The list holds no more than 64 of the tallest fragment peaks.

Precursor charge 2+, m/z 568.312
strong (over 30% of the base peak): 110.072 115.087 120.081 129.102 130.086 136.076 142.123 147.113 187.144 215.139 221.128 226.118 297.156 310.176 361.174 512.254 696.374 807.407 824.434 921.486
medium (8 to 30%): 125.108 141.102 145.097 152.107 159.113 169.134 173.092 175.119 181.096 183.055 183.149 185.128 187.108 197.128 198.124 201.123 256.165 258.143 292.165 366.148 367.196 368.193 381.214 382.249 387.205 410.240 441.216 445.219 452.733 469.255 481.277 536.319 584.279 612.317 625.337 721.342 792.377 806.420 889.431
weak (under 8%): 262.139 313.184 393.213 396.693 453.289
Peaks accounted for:
921.486,y8
147.113,y1
226.118,int PQ
696.374,y6
129.102,y1-H2O
187.144,a2
310.176,y2
136.076,Y immonium
297.156,int PQA
130.086,y1-NH3
512.254,y4
215.139,b2
824.434,y7
807.407,y7-NH3
198.124,int PQ-CO
481.277,int PQAIA
441.216,y3
256.165,int AIA
410.240,int PQAI
452.733,y8-NH3++
612.317,int PQAIAM
625.337,y5
292.165,y2-H2O
185.128,int AI
387.205,int AIAM
197.128,b2-H2O
366.148,int AMY
313.184,int QAI
Possible sequences:
* LTPQAIAMYK [0.99]
Modifications: none
Calculated monoisotopic mass: 1134.6107 Da
Explained intensity: 62%
Bonds covered: 8 of 9
Observed mass: 1134.609 Da
Order taken from the database: L1-T2

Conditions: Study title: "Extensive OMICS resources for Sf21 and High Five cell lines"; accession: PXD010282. Species in the dataset: Spodoptera frugiperda and Trichoplusia ni. Digestion enzyme: trypsin. Peaks come from MaxQuant's processed lists, in which most multiply charged fragments are given as 1+.